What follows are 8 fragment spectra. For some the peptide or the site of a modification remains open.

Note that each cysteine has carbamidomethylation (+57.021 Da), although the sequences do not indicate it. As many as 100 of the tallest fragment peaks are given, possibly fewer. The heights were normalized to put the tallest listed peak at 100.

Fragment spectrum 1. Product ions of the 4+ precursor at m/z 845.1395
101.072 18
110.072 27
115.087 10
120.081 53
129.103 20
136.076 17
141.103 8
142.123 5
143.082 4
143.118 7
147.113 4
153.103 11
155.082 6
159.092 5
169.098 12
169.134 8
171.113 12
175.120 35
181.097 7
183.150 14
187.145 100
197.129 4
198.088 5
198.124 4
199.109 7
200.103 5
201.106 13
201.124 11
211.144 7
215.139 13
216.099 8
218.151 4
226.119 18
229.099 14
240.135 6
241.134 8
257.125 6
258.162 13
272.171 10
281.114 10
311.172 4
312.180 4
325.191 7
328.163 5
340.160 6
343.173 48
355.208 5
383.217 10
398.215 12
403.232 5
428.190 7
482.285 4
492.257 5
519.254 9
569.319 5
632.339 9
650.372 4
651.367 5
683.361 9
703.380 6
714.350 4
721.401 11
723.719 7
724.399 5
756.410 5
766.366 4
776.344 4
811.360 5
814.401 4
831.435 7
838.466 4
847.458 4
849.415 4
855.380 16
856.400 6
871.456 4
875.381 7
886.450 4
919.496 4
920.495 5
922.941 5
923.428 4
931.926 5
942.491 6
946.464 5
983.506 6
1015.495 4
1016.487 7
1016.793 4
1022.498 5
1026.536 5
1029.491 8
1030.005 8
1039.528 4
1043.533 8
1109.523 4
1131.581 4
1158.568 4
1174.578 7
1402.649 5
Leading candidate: TIPT(ph)RPCQDPTSNETHQLYSTSVNSVAHR at M+1
How sure: 0.30
Could also be: TIPTRPCQDPT(ph)SNETHQLYSTSVNSVAHR at M+1 [0.20]; TIPTRPCQDPTSNETHQLY(ph)STSVNSVAHR at M+1 [0.10]; TIPTRPCQDPTS(ph)NETHQLYSTSVNSVAHR at M+1 [0.05]
Labelled peaks (best match): 187.145: a2; 175.120: y1; 110.072: imm(H); 101.072: imm(Q); 136.076: imm(Y); 215.139: b2; 383.217: y3; 683.361: y6; 569.319: y5; 312.180: y2; 1015.495: y18 2+; 1039.528: y10-H2O; 197.129: b2-H2O; 482.285: y4

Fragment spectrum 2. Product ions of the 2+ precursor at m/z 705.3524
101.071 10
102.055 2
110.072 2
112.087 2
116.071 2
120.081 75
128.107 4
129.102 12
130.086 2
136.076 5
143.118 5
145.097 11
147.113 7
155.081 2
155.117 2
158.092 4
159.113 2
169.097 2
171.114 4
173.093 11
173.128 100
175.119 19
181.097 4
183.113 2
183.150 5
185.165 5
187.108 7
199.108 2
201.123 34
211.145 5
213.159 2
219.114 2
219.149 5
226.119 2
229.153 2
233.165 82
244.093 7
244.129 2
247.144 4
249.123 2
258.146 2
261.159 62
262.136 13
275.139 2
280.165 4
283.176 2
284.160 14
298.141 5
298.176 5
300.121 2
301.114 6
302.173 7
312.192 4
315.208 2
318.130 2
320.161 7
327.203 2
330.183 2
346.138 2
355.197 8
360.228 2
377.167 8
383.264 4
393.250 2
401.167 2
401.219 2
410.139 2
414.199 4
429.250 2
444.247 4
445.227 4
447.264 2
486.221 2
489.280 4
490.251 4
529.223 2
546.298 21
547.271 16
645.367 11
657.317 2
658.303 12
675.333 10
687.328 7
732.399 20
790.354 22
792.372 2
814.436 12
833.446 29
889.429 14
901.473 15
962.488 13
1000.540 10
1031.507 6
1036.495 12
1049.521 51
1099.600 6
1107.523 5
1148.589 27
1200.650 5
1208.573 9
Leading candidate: TVTAFVDQGLDDK at M+1
How sure: 0.99
Share of listed intensity explained: 42% | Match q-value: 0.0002 | Protein match: uracil phosphoribosyltransferase (NCU01446, V5ILW3)
Labelled peaks: 173.128: a2; 120.081: imm(F); 201.123: b2; 790.354: y7; 547.271: y5; 889.429: y8; 284.160: b3-H2O; 262.136: y2; 129.102: y1-H2O; 658.303: y6-NH3; 1036.495: y9; 101.071: imm(Q); 675.333: y6; 1208.573: y11; 377.167: y3; 355.197: b4-H2O; 147.113: y1; 302.173: b3; 320.161: TAF internal; 301.114: DQG internal; 1107.523: y10; 490.251: y4; 414.199: DQGL internal; 130.086: y1-NH3; 657.317: y6-H2O; 183.113: b2-H2O; 244.129: y2-H2O; 401.167: GLDD internal

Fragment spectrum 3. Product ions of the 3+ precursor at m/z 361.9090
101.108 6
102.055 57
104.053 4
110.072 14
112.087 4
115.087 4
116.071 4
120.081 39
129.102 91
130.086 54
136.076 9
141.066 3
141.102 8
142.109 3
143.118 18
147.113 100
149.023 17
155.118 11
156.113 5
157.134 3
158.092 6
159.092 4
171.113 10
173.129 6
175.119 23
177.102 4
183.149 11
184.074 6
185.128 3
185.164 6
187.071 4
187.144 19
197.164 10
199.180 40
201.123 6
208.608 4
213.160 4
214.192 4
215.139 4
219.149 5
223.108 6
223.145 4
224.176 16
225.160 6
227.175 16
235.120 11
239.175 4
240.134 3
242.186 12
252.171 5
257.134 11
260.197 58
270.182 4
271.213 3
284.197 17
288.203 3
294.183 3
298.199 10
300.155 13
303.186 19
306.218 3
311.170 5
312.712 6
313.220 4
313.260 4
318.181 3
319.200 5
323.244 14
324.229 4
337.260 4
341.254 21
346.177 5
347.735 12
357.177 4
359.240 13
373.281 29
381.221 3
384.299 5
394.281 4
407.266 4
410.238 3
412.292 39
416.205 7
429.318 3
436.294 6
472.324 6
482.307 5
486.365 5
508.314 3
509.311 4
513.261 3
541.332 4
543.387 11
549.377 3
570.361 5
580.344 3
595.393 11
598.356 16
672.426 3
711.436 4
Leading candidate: unidentified

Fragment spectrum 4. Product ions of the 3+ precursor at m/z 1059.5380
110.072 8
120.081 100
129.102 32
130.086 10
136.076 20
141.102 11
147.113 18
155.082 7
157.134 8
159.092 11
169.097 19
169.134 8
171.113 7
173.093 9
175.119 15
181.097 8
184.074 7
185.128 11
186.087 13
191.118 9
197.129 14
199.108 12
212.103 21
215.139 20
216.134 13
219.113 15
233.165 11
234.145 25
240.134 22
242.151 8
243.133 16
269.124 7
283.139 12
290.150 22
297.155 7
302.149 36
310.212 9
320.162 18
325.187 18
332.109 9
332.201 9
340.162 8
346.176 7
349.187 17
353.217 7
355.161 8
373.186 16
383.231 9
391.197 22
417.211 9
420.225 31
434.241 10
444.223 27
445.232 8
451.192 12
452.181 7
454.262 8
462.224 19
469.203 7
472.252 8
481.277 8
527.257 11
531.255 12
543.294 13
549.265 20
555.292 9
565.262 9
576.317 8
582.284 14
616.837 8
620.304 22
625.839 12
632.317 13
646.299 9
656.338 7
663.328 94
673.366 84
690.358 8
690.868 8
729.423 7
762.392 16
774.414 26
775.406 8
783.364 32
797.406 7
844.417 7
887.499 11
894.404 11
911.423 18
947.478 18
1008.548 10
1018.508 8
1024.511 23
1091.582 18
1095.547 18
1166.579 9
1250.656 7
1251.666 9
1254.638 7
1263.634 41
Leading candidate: IEGPNASKPTLAAFLATDDPAALQYAEWSK at M+1
How sure: 0.98
Share of listed intensity explained: 47% | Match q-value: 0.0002 | Protein match: Methylenetetrahydrofolate dehydrogenase [NAD(+)] (NCU00963, V5IRP0)
Labelled peaks: 120.081: imm(F); 1263.634: y11; 783.364: y6; 129.102: y1-H2O; 420.225: y3; 234.145: y2; 1024.511: y8; 290.150: AAF internal; 620.304: y5; 240.134: PAA internal; 215.139: a2; 549.265: y4; 136.076: imm(Y); 1095.547: y9; 911.423: y7; 1091.582: b11-NH3; 147.113: y1; 243.133: b2; 582.284: b6; 632.317: y11 2+; 216.134: y2-H2O; 625.839: b13 2+; 283.139: PNA internal; 531.255: y4-H2O; 159.092: imm(W); 894.404: y7-NH3; 130.086: y1-NH3; 565.262: b6-NH3; 383.231: PTLA internal; 332.109: TDD internal; 1251.666: b13 isotope; 1166.579: y10; 355.161: DPAA internal; 690.868: b14-NH3 2+; 616.837: b13-H2O 2+; 340.162: GPNA internal; 481.277: PAALQ internal; 454.262: PTLAA internal; 690.358: b14-H2O 2+; 1250.656: b13; 353.217: PAAL internal; 269.124: GPN internal; 797.406: b8

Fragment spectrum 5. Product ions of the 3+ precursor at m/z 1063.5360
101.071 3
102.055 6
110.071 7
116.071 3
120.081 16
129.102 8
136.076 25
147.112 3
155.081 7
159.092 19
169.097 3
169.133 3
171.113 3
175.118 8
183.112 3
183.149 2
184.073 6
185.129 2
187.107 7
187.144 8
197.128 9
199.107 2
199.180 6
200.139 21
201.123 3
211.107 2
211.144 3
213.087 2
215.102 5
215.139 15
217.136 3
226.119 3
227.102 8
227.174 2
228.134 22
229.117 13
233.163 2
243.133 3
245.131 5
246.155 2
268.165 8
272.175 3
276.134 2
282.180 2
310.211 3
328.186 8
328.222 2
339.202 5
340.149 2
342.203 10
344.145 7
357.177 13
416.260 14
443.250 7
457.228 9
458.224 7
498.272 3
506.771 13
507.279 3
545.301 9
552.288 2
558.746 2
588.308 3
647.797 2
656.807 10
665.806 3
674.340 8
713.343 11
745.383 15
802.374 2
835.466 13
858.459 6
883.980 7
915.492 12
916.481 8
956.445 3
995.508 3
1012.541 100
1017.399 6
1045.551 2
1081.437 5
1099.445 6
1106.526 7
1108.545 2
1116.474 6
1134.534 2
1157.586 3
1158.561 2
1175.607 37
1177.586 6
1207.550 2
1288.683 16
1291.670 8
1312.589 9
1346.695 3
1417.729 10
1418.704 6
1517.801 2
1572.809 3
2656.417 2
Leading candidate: NLETNTDNDVLTILDVEIYPGLAEEGLAR at M+1
How sure: 0.99
Share of listed intensity explained: 69% | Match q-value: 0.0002 | Protein match: Isoleucine--tRNA ligase, cytoplasmic (NCU03575, Q1K4T0)
Labelled peaks: 1012.541: y10; 1175.607: y11; 136.076: imm(Y); 228.134: b2; 200.139: a2; 1288.683: y12; 215.139: LT internal; 745.383: y7; 416.260: y4; 506.771: y10 2+; 229.117: LD internal; 357.177: b3; 915.492: y9; 1417.729: y13; 342.203: ILD internal; 1312.589: b12-H2O; 457.228: LDVE internal; 197.128: LT-H2O internal; 545.301: y5; 674.340: y6; 328.186: DVL internal; 187.144: LT-CO internal; 175.118: y1; 268.165: PGL internal; 458.224: b4; 155.081: PG internal; 344.145: DVE internal; 187.107: DV-CO internal; 443.250: TILD internal; 858.459: y8; 102.055: imm(E); 1017.399: b9; 1099.445: b10-NH3; 1116.474: b10; 199.180: IL-CO internal; 339.202: PGLA internal; 215.102: DV internal; 171.113: GL internal; 243.133: LE internal; 201.123: LD-CO internal; 588.308: y11 2+; 310.211: LTI-H2O internal; 995.508: y10-NH3; 1157.586: y11-H2O; 185.129: LA internal; 227.174: IL internal; 340.149: b3-NH3; 1158.561: y11-NH3; 211.107: b2-NH3; 246.155: y2; 328.222: LTI internal

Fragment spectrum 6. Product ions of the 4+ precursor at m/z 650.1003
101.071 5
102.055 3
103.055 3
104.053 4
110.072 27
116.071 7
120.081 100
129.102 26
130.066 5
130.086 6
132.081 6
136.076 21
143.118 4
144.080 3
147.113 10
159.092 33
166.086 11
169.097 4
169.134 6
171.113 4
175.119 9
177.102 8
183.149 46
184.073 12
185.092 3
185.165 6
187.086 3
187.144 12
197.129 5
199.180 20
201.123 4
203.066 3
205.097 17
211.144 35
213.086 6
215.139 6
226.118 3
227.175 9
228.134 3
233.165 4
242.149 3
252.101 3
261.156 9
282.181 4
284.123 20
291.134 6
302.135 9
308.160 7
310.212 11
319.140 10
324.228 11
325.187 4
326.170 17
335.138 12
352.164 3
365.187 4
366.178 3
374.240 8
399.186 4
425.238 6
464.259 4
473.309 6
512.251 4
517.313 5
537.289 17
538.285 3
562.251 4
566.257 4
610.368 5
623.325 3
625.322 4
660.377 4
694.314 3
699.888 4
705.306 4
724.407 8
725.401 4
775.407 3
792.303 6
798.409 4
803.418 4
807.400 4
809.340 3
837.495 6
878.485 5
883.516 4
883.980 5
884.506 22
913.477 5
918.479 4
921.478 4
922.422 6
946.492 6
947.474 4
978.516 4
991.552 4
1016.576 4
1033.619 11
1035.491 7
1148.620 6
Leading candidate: FGNPILIQDAEHLDPVLNHVLNK at M+1
How sure: 0.80
Could also be: FGNPILIQ(deam)DAEHLDPVLNHVLNK [0.10]; FGN(deam)PILIQDAEHLDPVLNHVLNK [0.05]
Protein match: Dynein heavy chain, cytoplasmic (ro-1, P45443)
Labelled peaks (best match): 120.081: imm(F); 110.072: imm(H); 129.102: y1-H2O; 326.170: LDP internal; 205.097: b2; 1033.619: y9; 310.212: PVL internal; 324.228: PIL internal; 147.113: y1; 319.140: b3; 261.156: y2; 374.240: y3; 724.407: y6; 177.102: a2; 837.495: y7; 425.238: LDPV internal; 130.086: y1-NH3; 473.309: y4; 101.071: imm(Q); 610.368: y5; 517.313: y9 2+; 325.187: NPI internal; 464.259: VLNH internal; 512.251: b5-NH3; 699.888: y12 2+; 921.478: y16 2+; 102.055: imm(E); 187.086: b2-H2O; 366.178: HLD internal

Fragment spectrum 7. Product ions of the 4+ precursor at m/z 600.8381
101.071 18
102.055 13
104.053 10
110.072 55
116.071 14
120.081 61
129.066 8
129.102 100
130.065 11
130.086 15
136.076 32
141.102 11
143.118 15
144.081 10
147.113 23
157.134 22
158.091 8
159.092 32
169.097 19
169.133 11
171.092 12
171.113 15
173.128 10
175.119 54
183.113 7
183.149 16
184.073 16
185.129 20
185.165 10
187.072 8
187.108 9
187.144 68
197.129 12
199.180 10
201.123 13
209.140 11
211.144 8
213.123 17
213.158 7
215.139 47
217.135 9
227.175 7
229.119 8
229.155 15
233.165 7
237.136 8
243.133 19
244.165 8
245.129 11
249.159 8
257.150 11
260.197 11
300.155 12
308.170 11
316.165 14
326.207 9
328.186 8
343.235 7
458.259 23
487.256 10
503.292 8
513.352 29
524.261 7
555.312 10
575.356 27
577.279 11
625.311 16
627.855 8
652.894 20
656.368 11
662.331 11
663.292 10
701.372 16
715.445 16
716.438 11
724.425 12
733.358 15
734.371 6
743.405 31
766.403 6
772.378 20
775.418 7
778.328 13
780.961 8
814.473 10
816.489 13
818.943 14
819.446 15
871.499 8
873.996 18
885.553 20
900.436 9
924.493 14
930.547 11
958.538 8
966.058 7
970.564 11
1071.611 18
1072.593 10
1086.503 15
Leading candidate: KLTDPISTTQDKFHLVPAFLK at M+1
How sure: 0.70
Labelled peaks: 129.102: y1-H2O; 120.081: imm(F); 110.072: imm(H); 575.356: y5; 147.113: y1; 458.259: b4; 101.071: imm(Q); 130.086: y1-NH3; 260.197: y2; 555.312: b5; 326.207: b3-NH3; 343.235: b3

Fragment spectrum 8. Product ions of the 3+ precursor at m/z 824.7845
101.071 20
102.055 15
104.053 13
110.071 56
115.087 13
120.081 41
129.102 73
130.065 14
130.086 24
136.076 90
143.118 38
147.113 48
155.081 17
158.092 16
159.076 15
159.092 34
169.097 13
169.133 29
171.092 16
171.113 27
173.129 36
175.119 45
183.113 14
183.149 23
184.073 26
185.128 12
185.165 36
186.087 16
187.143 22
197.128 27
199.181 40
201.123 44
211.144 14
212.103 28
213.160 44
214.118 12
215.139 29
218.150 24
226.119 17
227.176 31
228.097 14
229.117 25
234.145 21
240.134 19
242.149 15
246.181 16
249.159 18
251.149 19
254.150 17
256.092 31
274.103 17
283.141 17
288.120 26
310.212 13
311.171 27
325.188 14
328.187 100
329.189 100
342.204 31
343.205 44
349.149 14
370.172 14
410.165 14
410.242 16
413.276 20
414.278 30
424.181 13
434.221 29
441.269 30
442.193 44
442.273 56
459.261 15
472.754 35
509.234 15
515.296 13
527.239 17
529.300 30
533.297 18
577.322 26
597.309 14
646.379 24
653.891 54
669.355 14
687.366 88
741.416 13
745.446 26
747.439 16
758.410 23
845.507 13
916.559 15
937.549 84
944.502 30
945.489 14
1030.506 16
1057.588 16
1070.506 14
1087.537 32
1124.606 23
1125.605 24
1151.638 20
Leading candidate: M(ox)KHLAAYLLLTLGGNTAPSAADVK at M+1
How sure: 0.90
Share of listed intensity explained: 26% | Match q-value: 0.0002 | Protein match: 60S acidic ribosomal protein P2 (NCU00979, Q7SGE3)
Labelled peaks: 136.076: imm(Y); 687.366: y7; 129.102: y1-H2O; 110.071: imm(H); 147.113: y1; 442.193: PSAAD internal; 472.754: b8 2+; 1087.537: y12; 944.502: b8; 529.300: b9 2+; 577.322: b10-NH3 2+; 130.086: y1-NH3; 758.410: y8; 1057.588: b9; 246.181: y2; 1030.506: y11; 669.355: y7-H2O; 597.309: b5; 1070.506: y12-NH3; 104.053: imm(M); 741.416: b14-NH3 2+

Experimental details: The sample material stems from Neurospora crassa. The enzyme used for digestion was trypsin. Measured on Q Exactive.